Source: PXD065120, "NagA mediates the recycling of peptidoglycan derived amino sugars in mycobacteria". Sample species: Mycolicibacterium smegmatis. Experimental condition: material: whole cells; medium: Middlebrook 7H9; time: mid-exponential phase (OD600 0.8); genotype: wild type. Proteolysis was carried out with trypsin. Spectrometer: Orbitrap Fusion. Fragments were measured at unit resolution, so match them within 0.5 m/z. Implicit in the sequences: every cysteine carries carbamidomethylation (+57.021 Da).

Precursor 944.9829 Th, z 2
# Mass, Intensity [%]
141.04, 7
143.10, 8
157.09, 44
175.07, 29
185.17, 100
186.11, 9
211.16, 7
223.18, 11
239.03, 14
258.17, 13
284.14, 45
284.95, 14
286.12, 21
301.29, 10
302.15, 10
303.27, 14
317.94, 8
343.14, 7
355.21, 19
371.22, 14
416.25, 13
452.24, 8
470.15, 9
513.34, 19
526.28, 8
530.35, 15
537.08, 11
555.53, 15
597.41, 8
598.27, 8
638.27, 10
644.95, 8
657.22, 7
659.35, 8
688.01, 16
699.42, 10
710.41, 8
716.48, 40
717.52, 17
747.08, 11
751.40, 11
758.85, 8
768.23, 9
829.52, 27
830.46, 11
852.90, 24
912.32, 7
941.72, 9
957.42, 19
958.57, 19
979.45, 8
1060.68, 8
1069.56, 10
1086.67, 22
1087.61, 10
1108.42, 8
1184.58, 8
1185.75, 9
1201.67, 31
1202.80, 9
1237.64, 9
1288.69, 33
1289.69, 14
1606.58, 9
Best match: ALVADMSDQEIWNLKR
Reliability: confident
Mods: none
Chemical formula: C82H133N23O26S
Calculated monoisotopic mass: 1887.9513 Da
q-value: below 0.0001
Source protein: Pyruvate dehydrogenase E1 component (aceE, A0R0B0)
Species: Mycolicibacterium smegmatis
Precursor neutral mass: 1887.951 Da
Fragment annotation:
- y1 +R, 175.07
- y2 +K, 303.27
- y3 +L, 416.25
- y4 +N, 530.35
- y5 +W, 716.48
- y6 +I, 829.52
- y7 +E, 958.57
- y8 +Q, 1086.67
- y9 +D, 1201.67
- y10 +S, 1288.69
- y10^2, 644.95
- y11^2 +M, 710.41
- y14^2 +VAD, 852.90
- b2 +AL, 185.17
- b3 +V, 284.14
- b4 +A, 355.21
- b5 +D, 470.15
- y2-17, 286.12
- y4-17, 513.34
- y5-17, 699.42
- y8-17, 1069.56
- y9-17, 1184.58
- y12-18^2, 758.85
- b5-18, 452.24
- a2 or y1-18, 157.09
- y5+i, 717.52
- y6+i, 830.46
- y8+i, 1087.61
- y9+i, 1202.80
- y10+i, 1289.69